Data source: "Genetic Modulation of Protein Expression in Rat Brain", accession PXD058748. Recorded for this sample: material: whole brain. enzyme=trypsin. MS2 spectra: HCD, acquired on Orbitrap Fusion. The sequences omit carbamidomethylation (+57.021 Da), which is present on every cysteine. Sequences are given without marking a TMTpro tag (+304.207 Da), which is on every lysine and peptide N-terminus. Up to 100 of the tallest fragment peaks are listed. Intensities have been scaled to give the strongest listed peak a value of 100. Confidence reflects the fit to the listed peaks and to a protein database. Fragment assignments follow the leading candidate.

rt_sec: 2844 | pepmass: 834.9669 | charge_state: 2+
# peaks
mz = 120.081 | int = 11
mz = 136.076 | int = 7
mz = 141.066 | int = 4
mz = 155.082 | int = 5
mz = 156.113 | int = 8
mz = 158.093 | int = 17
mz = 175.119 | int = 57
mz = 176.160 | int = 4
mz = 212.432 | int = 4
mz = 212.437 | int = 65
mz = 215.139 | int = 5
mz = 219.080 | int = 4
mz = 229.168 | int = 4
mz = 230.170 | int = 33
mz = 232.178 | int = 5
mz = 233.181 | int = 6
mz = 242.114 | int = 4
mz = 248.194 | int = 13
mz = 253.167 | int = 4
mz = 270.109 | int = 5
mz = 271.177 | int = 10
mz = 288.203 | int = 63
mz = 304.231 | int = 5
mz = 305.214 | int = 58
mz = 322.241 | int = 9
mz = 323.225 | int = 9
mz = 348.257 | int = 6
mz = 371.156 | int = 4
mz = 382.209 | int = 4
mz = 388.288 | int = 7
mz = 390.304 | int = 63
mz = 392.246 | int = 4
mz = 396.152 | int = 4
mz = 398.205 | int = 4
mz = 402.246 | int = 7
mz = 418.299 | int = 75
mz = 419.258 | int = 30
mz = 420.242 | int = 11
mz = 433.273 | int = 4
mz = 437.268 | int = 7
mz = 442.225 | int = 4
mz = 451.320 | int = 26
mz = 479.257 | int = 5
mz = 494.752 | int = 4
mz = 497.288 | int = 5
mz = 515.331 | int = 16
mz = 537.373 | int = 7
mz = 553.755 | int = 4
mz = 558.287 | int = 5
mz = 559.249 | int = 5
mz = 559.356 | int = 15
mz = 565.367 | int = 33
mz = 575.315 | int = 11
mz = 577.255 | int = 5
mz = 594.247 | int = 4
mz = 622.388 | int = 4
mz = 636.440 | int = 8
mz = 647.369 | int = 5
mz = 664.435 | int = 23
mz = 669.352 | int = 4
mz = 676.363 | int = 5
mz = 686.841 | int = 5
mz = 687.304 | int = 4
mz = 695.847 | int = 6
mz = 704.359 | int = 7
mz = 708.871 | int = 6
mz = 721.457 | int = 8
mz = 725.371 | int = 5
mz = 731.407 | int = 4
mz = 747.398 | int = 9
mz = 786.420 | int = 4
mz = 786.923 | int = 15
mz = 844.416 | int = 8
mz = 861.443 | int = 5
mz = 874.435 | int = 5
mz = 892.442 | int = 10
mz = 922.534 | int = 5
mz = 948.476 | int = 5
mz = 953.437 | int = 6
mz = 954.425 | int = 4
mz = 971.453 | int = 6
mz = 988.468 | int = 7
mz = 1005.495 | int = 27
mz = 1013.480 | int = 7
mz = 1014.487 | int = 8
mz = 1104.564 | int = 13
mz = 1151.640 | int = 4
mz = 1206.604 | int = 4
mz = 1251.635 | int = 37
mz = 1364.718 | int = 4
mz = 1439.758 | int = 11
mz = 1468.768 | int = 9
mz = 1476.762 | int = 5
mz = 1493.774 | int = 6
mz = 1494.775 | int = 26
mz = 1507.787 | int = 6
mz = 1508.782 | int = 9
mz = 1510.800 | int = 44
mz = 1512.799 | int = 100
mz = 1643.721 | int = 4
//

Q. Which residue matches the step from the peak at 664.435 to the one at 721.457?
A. Observed difference: 57.022. Matching residue: glycine (G). Residue mass: 57.021.

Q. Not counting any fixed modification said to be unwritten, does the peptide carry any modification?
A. None.

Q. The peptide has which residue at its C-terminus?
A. R (arginine).

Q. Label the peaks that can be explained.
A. y1 at 175.119 | y2 at 288.203 | y5 at 575.315 | y6 at 676.363 | y7 at 747.398 | y8 at 861.443 | y9 at 948.476 | y10 at 1005.495 | y11 at 1104.564 | y12 at 1251.635 | b1 at 418.299 | b2 at 565.367 | b3 at 664.435 | b4 at 721.457 | b6 at 922.534 | b9 at 1151.640 | y1-NH3 at 158.093 | y2-NH3 at 271.177 | y5-NH3 at 558.287 | y8-NH3 at 844.416 | y10-NH3 at 988.468 | a1 at 390.304 | a2 at 537.373 | a3 at 636.440 | immonium F at 120.081 | cleaved tag at 305.214

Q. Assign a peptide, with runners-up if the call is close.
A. IFVGSNATGTELR (99%)

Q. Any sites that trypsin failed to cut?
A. No.

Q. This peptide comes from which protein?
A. Synaptotagmin-2 (Syt2, P29101), residues 377 to 389.